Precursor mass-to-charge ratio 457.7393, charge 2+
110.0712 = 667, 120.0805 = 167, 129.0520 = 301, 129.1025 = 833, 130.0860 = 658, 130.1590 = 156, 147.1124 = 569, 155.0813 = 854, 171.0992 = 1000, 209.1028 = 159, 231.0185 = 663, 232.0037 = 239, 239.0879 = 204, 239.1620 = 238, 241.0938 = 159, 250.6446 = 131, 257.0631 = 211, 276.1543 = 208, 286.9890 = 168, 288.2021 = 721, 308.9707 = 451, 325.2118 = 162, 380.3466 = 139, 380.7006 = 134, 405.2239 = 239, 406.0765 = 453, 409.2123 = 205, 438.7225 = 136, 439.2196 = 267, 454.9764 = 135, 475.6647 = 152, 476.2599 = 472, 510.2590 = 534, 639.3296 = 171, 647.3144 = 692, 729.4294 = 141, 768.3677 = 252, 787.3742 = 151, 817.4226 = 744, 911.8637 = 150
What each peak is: y1 +K at 147.1124 | y2 +E at 276.1543 | y3 +Y at 439.2196 | y4 +A at 510.2590 | y5 +H at 647.3144 | y6^2+ +L at 380.7006 | y7 +G at 817.4226 | y7^2+ at 409.2123 | b2 +PG at 155.0813 | b4 +LH at 405.2239 | b5 +A at 476.2599 | b6 +Y at 639.3296 | b7 +E at 768.3677 | y1-H2O at 129.1025 | y1-NH3 at 130.0860 | int. HA at 209.1028 | immonium H at 110.0712
Peptide matches:
  PGLHAYEK 99%
Modifications: none
Calculated mass: 913.4658 Da
Precursor error: -1.9 ppm
Bond coverage: 7 of 7
From protein: Lymphocyte-specific protein 1 (LSP1, P33241)
Species: Homo sapiens
Order not shown by the fragments: none

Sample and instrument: The sample is from Homo sapiens. For digestion, trypsin was used. Peptides were fragmented with HCD.